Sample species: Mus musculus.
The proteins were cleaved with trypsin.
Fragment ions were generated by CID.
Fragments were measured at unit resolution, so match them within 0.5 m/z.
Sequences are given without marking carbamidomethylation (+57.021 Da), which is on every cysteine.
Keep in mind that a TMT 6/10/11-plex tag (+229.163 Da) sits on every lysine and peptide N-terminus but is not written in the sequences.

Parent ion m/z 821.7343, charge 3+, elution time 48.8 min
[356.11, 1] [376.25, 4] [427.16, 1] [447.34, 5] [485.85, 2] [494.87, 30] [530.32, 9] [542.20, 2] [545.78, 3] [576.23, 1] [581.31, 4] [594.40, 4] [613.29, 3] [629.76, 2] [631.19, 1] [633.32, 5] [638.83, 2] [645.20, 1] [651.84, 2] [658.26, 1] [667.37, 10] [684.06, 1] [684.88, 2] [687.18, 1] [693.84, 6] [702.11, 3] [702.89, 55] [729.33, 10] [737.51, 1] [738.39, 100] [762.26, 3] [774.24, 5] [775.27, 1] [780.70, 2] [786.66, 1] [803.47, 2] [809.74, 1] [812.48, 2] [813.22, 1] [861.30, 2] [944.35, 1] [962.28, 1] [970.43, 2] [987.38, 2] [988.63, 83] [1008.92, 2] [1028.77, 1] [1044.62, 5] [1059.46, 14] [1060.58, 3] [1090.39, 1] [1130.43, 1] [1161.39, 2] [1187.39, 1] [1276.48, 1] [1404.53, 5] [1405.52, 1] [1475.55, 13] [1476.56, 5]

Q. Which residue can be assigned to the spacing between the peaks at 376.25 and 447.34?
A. The gap comes to 71.09. The residue that fits is alanine (A), residue mass 71.04.

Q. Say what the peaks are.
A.
376.25: y1
447.34: y2
494.87: y7++
530.32: y8++
545.78: b10++
581.31: b11++
594.40: y10++
629.76: b12-H2O++
633.32: y4
667.37: b13++
693.84: b14-H2O++
702.89: b14++
729.33: b15-H2O++
738.39: b15++
762.26: y5
774.24: b6
775.27: b6 M+1
988.63: y7 or y19++
1044.62: b21++
1059.46: y8
1060.58: y8 M+1
1404.53: b14
1405.52: b14 M+1
1475.55: b15
1476.56: b15 M+1

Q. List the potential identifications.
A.
#1 GEASAESTGAADGAAPEEGEAK, 99%